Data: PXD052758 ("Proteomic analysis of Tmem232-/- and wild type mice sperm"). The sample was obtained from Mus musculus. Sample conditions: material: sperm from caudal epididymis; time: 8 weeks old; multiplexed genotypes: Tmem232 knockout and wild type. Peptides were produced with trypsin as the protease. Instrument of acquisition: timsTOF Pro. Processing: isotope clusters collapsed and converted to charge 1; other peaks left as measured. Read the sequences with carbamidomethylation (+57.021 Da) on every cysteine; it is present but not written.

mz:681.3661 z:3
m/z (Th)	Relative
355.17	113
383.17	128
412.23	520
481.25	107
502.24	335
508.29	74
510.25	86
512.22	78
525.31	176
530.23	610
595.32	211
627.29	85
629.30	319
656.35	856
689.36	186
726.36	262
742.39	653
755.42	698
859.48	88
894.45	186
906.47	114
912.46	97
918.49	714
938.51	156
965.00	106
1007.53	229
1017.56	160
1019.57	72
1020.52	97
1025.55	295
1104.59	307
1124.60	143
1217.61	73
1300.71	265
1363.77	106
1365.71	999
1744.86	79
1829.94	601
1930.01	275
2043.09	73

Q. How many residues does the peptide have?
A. Number of residues: 18.

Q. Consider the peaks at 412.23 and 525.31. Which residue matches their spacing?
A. Gap: 113.08 | Match: leucine or isoleucine (L/I) | Residue mass: 113.08

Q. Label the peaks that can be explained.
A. {"383.17": "internal GSTH", "412.23": "y3", "481.25": "internal HFPV", "508.29": "y4-NH3", "510.25": "internal MLHQ", "525.31": "y4", "595.32": "b6", "656.35": "y5", "742.39": "b7", "755.42": "y6", "906.47": "y16-H2O²⁺", "918.49": "y7", "938.51": "b9", "965.00": "y17²⁺", "1007.53": "b10-H2O", "1017.56": "y8", "1025.55": "b10", "1104.59": "y9", "1124.60": "b11", "1300.71": "y11", "1829.94": "y16"}

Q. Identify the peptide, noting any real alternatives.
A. IVGSTHFPVSVYVMLHQK, 99%

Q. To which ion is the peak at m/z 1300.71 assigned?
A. The identity of the m/z 1300.71 peak is y11: the last 11 residues (PVSVYVMLHQK), charge 1+.

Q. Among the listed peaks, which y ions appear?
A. y3, y4, y5, y6, y7, y8, y9, y11, y16 and y17.